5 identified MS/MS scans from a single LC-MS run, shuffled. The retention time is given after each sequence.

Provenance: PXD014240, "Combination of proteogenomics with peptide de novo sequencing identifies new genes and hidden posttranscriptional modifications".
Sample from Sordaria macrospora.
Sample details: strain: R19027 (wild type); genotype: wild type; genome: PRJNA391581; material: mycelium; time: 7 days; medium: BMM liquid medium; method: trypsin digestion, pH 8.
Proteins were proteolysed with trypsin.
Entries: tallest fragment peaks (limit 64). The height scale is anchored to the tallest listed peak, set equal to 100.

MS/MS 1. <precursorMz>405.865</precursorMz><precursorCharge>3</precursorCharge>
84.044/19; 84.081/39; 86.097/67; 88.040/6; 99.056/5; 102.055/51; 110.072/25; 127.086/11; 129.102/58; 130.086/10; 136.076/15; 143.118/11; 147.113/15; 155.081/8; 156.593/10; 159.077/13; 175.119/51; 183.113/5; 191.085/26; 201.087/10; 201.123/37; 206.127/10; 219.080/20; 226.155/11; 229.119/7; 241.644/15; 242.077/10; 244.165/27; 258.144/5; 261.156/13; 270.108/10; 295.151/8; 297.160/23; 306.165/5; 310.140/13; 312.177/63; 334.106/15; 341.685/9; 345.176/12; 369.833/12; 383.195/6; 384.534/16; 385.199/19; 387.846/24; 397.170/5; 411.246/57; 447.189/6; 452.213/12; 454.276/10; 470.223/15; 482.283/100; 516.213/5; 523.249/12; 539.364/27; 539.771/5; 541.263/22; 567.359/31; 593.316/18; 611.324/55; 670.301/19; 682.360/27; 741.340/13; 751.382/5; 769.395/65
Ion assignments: {"175.12": "y1 +R", "312.18": "y2 +H", "156.59": "y2 2+", "411.25": "y3 +V", "206.13": "y3 2+", "482.28": "y4 +A", "241.64": "y4 2+", "611.32": "y5 +E", "306.17": "y5 2+", "682.36": "y6 +A", "341.69": "y6 2+", "769.40": "y7 +S", "385.20": "y7 2+", "219.08": "b2 +M(+15.99)A", "334.11": "b3 +D", "447.19": "b4 +I", "295.15": "y2-NH3", "593.32": "y5-H2O", "297.16": "y5-H2O 2+", "751.38": "y7-H2O", "155.08": "b2-CH4SO", "270.11": "b3-CH4SO", "383.20": "b4-CH4SO", "470.22": "b5-CH4SO", "516.21": "b5-H2O", "541.26": "b6-CH4SO", "670.30": "b7-CH4SO", "741.34": "b8-CH4SO", "191.09": "a2", "384.53": "precursor-CH4SO 3+", "159.08": "int(SA)", "183.11": "int(IS-H2O)", "201.09": "int(AE)", "201.12": "int(IS)", "229.12": "int(DI)", "84.04": "imm E-H2O", "86.10": "imm L/I", "88.04": "imm D", "102.06": "imm E", "110.07": "imm H"}
Leading candidate: M(+15.99)ADISAEAVHR (0.99)
RT (min): 14.6

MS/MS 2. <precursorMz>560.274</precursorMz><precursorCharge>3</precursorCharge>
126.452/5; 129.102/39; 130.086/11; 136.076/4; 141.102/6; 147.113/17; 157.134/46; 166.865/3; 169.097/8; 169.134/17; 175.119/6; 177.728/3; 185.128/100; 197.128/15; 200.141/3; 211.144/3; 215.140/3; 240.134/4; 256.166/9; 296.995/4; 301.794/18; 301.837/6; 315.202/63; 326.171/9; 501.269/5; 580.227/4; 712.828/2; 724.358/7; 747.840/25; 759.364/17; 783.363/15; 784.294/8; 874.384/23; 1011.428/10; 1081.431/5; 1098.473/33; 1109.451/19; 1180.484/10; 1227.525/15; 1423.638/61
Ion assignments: {"147.11": "y1 +K", "315.20": "y3 +PA", "501.27": "y5 +GE", "759.36": "y8 +GSN", "874.38": "y9 +N(+0.98)", "1098.47": "y11 +SH", "1227.53": "y12 +E", "1423.64": "y14 +PV", "747.84": "y15 2+ +A", "783.36": "y16 2+ +A", "185.13": "b2 +IA", "256.17": "b3 +A", "129.10": "y1-H2O", "130.09": "y1-NH3", "200.14": "y2-H2O", "157.13": "a2", "141.10": "int(AP-CO)", "169.10": "int(AP)", "169.13": "int(PV-CO)", "197.13": "int(PV)", "240.13": "int(AAP)", "326.17": "int(PVE)"}
Leading candidate: IAAPVESHN(+0.98)GSNGEPAK (0.98)
RT (min): 12.1

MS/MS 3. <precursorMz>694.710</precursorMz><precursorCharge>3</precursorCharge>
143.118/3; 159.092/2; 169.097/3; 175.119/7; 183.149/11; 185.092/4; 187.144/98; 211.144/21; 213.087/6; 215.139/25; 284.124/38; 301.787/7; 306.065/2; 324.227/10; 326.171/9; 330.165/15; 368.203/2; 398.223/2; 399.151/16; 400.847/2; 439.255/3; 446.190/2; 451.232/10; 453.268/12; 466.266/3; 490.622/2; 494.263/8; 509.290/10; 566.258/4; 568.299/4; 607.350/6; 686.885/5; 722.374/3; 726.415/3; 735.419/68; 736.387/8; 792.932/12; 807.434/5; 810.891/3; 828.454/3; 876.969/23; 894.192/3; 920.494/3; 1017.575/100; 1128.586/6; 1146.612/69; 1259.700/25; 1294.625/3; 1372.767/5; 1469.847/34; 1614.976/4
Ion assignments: {"175.12": "y1 +R", "451.23": "y3 +FE", "566.26": "y4 +D", "807.43": "y6 +IK", "1017.58": "y8 +PL", "509.29": "y8 2+", "1146.61": "y9 +E", "1259.70": "y10 +I", "1372.77": "y11 +L", "686.89": "y11 2+", "1469.85": "y12 +P", "735.42": "y12 2+", "792.93": "y13 2+ +D", "828.45": "y14 2+ +A", "876.97": "y15 2+ +P", "215.14": "b2 +TL", "330.17": "b3 +D", "1128.59": "y9-H2O", "726.42": "y12-H2O 2+", "187.14": "a2", "169.10": "int(PA)", "183.15": "int(PL-CO)", "185.09": "int(DP-CO)", "211.14": "int(PL)", "213.09": "int(DP)", "284.12": "int(DPA)", "324.23": "int(PLI)", "326.17": "int(LDP)", "399.15": "int(DPAD)", "439.26": "int(DPLI)", "453.27": "int(PLIE)", "494.26": "int(PADPL)"}
Leading candidate: TLDPADPLIEPLIKDFER (0.99)
RT (min): 91.5

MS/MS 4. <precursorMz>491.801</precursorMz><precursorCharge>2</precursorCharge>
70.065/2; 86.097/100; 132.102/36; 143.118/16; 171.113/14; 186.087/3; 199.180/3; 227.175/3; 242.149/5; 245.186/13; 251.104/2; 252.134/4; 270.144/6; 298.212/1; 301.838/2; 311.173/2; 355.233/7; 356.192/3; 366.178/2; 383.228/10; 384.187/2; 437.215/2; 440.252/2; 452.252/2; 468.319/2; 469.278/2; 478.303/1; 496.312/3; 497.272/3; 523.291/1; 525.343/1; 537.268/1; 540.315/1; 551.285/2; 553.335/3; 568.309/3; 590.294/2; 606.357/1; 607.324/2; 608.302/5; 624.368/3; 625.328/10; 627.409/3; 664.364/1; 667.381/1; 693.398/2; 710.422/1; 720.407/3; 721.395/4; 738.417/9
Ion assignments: {"132.10": "y1 +L", "245.19": "y2 +L", "627.41": "y6", "171.11": "b2 +GL", "242.15": "b3 +A", "356.19": "b4 +N", "625.33": "b7 +PTA", "738.42": "b8 +L", "227.18": "y2-H2O", "537.27": "b6-NH3", "607.32": "b7-H2O", "608.30": "b7-NH3", "720.41": "b8-H2O", "143.12": "a2", "710.42": "a8", "186.09": "int(AN)", "252.13": "int(PTA-H2O)", "270.14": "int(PTA)", "298.21": "int(ALL)", "383.23": "int(PTAL)", "384.19": "int(ANPT)", "496.31": "int(PTALL)", "70.07": "imm P", "86.10": "imm L/I"}
Leading candidate: GLANPTALLL (0.99)
RT (min): 87.1

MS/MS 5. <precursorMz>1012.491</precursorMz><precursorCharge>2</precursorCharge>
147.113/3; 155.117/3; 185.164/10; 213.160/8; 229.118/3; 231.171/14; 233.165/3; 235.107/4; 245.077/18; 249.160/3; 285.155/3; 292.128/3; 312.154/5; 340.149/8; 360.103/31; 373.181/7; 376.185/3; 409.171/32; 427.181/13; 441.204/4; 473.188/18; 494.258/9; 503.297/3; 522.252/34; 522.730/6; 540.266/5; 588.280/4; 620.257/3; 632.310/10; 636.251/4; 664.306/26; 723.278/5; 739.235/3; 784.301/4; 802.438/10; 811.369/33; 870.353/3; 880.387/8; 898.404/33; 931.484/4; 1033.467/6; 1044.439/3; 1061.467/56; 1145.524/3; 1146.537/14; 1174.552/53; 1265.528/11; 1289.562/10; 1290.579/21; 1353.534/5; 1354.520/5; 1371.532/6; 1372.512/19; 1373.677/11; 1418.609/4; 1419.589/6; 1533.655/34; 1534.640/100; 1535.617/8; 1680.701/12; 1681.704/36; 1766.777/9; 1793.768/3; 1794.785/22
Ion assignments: {"231.17": "y2 +VL", "373.18": "b3 +RTD", "664.31": "b5 +YQ", "811.37": "b6 +F", "898.40": "b7 +S", "1061.47": "b8 +Y", "1174.55": "b9 +I", "1289.56": "b10 +D", "1418.61": "b11 +E", "1533.66": "b12 +D", "1680.70": "b13 +F", "1793.77": "b14 +L", "213.16": "y2-H2O", "880.39": "b7-H2O", "1044.44": "b8-NH3", "522.73": "b8-NH3 2+", "1033.47": "a8", "360.10": "int(DED)", "376.19": "int(DFL)", "473.19": "int(IDED)"}
Leading candidate: RTDYQFSYIDEDFLVL (0.99)
RT (min): 98.5